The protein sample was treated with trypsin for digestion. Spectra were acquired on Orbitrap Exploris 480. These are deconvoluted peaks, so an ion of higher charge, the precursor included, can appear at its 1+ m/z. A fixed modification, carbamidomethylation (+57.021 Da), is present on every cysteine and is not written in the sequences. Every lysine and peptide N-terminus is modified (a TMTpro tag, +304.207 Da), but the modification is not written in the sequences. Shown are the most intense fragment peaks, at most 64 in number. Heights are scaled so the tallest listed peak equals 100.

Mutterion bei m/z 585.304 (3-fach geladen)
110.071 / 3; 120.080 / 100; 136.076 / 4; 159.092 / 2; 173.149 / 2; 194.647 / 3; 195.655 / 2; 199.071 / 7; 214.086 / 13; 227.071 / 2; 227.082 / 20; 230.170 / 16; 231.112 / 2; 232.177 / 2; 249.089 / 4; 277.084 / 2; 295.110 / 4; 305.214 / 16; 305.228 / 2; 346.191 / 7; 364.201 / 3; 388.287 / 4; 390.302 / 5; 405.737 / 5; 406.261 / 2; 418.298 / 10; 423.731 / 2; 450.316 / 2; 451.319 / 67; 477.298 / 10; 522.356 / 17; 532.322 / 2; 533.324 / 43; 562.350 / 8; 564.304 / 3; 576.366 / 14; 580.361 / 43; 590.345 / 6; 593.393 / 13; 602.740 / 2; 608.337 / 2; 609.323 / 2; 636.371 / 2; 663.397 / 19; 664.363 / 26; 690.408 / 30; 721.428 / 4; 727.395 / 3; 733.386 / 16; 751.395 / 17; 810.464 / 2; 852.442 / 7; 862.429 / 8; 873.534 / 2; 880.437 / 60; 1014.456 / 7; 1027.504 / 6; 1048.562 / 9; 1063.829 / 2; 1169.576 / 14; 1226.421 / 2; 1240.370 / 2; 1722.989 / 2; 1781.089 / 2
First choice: IDMSEFM[Oxidation]EK
Assignment confidence: 99%
Chemical formula: C64[13C]14H126N12[15N]4O24S2
Matched intensity: 66%
Bond coverage: 8 of 8
Identified fragments: Imm-F at 120.080, int M[Oxidation]E-CO at 249.089, int M[Oxidation]E at 277.084, int FM[Oxidation] at 295.110, tag ion at 305.214, y3 2+ at 364.201, a1 at 390.302, b1 at 418.298, y1 at 451.319, b2 at 533.324, y2-H2O at 562.350, y2 at 580.361, a3 at 636.371, y3-CH4SO at 663.397, b3 at 664.363, y3 at 727.395, b4-H2O at 733.386, b4 at 751.395, y4-CH4SO at 810.464, a5 at 852.442, b5-H2O at 862.429, b5 at 880.437, b6 at 1027.504